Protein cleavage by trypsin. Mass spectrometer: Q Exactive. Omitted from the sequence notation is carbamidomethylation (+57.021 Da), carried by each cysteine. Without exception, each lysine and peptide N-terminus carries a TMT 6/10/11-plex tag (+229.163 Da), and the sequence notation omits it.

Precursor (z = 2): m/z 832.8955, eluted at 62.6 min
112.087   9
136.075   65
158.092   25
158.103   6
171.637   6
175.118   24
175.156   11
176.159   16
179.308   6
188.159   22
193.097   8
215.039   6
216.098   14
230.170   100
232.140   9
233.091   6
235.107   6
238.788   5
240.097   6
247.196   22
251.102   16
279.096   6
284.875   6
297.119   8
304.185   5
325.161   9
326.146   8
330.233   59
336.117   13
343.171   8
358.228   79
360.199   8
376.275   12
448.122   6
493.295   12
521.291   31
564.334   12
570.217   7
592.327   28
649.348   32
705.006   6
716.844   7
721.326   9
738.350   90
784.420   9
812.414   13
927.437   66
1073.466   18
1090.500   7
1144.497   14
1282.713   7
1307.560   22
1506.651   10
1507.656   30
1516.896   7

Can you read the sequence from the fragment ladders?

In neutral form, the 2+ precursor at m/z 832.8955 has a mass of 1663.776 Da.

y ladder (C-terminus first), start = water + proton (19.018):
y1 175.118: +156.100 = R
y2 232.140: +57.022 = G
y3 360.199: +128.059 = Q
y? 738.350: +378.151 = unidentified residues
y? 1073.466: +335.116 = unidentified residues
y? 1144.497: +71.031 = A
y? 1307.560: +163.063 = Y
From the last y ion to the whole peptide (MH+): 357.22 = Q with the terminal +229.16

b series (read from the N-terminus; start 1.007, a proton):
b1 358.228: +357.221 = Q with the terminal +229.16
b2 521.291: +163.063 = Y
b3 592.327: +71.036 = A
b4 649.348: +57.021 = G
b5 812.414: +163.066 = Y
b6 927.437: +115.023 = D
b7 1090.500: +163.063 = Y

Across the two ladders, b 1090.500 to the complement of y 360.199: 215.09 = maybe N + T, or Q + S; order not shown

The steps fix QYAGYDY<215.09>QGR, where a mass stands for residues that they leave open.

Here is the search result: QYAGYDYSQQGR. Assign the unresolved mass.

215.09 = SQ (calculated 215.091)
Total: 1663.779 Da calculated, 1663.776 Da from the precursor.

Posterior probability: 0.99
Matched peaks:
230.170	whole tag
738.350	y6
358.228	b1
927.437	b6
136.075	Imm-Y
330.233	a1
649.348	b4
521.291	b2
592.327	b3
158.092	y1-NH3
175.118	y1
1307.560	y11
1073.466	y9
251.102	int YS
216.098	int SQ
1144.497	y10
812.414	b5
336.117	int GYD
493.295	a2
564.334	a3
112.087	Imm-R-NH3
232.140	y2
784.420	a5
721.326	y6-NH3
360.199	y3
343.171	y3-NH3
1090.500	b7
235.107	int YA
233.091	int YS-H2O
279.096	int YD